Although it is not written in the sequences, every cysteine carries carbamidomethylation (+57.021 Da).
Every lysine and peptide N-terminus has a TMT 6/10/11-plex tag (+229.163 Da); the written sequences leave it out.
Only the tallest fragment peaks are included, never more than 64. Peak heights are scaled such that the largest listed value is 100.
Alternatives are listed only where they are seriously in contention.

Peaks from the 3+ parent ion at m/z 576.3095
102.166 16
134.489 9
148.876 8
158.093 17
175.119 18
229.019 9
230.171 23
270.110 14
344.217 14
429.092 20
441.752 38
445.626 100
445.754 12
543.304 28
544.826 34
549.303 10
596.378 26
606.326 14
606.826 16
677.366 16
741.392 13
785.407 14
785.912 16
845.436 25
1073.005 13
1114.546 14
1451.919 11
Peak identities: 158.093 y1-NH3+, 175.119 y1+, 230.171 whole tag, 270.110 internal PGD, 344.217 b1+, 441.752 b6++, 549.303 b8++, 596.378 b3-NH3+, 606.326 b9++, 606.826 b9++ isotope, 677.366 b11++, 741.392 b12++, 845.436 y8+, 1114.546 y11+
Peptide matches:
* NLRPGDSQNAAQAR (99%)
Mods: only the fixed ones; Chemical formula: C67[13C]4H120N25[15N]O24; Calculated monoisotopic mass: 1725.9073 Da; Precursor mass error: -0.4 ppm; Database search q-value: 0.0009; Neutral mass: 1725.907 Da

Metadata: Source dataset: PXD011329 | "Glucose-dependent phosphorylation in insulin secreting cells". Organism: Rattus norvegicus. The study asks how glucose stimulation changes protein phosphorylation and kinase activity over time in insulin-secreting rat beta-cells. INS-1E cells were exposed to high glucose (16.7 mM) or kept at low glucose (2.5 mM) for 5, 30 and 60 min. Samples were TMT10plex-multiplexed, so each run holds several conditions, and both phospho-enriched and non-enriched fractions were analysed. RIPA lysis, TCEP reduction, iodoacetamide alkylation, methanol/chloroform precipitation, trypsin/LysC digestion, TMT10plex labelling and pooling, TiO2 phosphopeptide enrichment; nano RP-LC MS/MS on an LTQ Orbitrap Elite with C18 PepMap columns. Conditions of this sample: strain: INS-1E; material: cell lysate; medium: Krebs-Ringer bicarbonate HEPES buffer; multiplexed conditions: high glucose 16.7 mM and low glucose 2.5 mM at 5, 30 and 60 min. Digestion of the proteins employed trypsin. Recorded on LTQ Orbitrap Elite.